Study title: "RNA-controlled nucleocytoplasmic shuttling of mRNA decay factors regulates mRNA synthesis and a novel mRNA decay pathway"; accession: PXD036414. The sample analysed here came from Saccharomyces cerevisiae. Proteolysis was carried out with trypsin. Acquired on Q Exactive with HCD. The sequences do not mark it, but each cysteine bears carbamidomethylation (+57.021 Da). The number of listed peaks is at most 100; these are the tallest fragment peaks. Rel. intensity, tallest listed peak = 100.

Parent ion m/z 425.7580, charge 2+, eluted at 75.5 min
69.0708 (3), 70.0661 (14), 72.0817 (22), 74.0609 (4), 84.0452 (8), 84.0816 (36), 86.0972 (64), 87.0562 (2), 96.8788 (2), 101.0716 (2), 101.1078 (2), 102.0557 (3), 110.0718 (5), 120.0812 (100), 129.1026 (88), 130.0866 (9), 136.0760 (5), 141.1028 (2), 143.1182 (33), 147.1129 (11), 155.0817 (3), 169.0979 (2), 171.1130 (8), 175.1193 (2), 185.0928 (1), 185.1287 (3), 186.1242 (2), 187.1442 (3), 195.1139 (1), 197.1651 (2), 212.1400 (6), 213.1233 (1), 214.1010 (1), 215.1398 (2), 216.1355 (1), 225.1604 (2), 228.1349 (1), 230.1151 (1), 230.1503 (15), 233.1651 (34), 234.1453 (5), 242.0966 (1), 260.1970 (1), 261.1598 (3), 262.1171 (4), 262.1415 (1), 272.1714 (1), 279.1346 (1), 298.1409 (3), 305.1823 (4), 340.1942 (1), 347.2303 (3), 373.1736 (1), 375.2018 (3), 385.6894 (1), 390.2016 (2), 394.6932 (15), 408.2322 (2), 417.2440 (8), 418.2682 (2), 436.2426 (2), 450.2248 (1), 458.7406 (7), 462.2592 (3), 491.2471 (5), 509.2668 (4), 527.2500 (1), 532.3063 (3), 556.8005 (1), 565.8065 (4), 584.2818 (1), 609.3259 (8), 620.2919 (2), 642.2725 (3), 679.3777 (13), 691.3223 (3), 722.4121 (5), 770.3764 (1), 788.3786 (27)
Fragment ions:
ion	m/z
immonium K-NH3	84.0816
immonium L/I	86.0972
a1	101.1078
immonium F	120.0812
y1-H2O	129.1026
y1-NH3	130.0866
y1	147.1129
b2-NH3	225.1604
y2	260.1970
y3	347.2303
p-NH3^2	417.2440
y4	462.2592
y5	609.3259
y6	722.4121
Best match: KLFN[+0.9840]SLK, probability 0.90
Mods: deamidation on N4
Formula: C40H67N9O11
Precursor mass error: +6.4 ppm
Share of listed intensity explained: 51%
Bonds covered: 6 of 6
Protein: 5'-3' exoribonuclease 1 (XRN1, P22147)
Position in protein: 840-846
Precursor neutral mass: 849.501 Da